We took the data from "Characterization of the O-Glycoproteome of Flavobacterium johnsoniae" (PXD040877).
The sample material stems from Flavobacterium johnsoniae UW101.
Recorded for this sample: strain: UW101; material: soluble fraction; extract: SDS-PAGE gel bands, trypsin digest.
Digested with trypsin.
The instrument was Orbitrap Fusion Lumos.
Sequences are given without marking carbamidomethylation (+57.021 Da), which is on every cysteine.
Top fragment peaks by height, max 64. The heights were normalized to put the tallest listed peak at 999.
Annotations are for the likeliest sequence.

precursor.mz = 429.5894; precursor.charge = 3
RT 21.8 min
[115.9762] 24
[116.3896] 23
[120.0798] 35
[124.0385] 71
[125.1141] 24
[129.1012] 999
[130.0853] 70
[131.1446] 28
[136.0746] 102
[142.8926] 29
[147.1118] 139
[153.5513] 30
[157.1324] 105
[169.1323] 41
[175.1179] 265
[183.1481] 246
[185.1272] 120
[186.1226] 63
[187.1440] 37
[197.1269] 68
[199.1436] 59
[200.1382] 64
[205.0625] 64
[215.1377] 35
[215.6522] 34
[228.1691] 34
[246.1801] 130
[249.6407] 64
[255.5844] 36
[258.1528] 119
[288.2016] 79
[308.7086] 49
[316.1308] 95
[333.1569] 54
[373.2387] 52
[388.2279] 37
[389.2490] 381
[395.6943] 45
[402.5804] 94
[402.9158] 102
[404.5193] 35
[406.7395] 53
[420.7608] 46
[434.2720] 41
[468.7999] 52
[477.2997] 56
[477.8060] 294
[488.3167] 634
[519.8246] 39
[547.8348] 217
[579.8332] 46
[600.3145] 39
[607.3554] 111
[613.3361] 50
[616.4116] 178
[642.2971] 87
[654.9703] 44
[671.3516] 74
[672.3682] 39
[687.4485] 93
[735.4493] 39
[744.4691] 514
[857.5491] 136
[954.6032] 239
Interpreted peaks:
* 175.1179 = y(1) +R
* 288.2016 = y(2) +L
* 389.2490 = y(3) +T
* 488.3167 = y(4) +V
* 616.4116 = y(5) +K
* 308.7086 = y(5)^2
* 687.4485 = y(6) +A
* 744.4691 = y(7) +G
* 857.5491 = y(8) +I
* 954.6032 = y(9) +P
* 477.8060 = y(9)^2
* 579.8332 = y(11)^2 +GM(+15.99)
* 186.1226 = b(2) +KG
* 333.1569 = b(3) +M(+15.99)
* 600.3145 = b(6) +PIG
* 671.3516 = b(7) +A
* 468.7999 = y(9)-18^2
* 547.8348 = y(11)-64^2
* 316.1308 = b(3)-17
* 607.3554 = b(7)-64
* 735.4493 = b(8)-64
* 187.1440 = internal TL-28
* 197.1269 = internal TL-18
* 200.1382 = internal AK
* 205.0625 = internal GM(+15.99)
* 215.1377 = internal TL
* 228.1691 = internal KV
Peptide: KGM(+15.99)PIGAKVTLR
Certainty: 99%
Chemical formula: C56H103N17O15S
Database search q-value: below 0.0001
Protein match: Large ribosomal subunit protein uL5 (rplE, A5FMY8)
Taxon: Flavobacterium johnsoniae
Observed mass: 1285.746 Da
Stretches of unproven order: none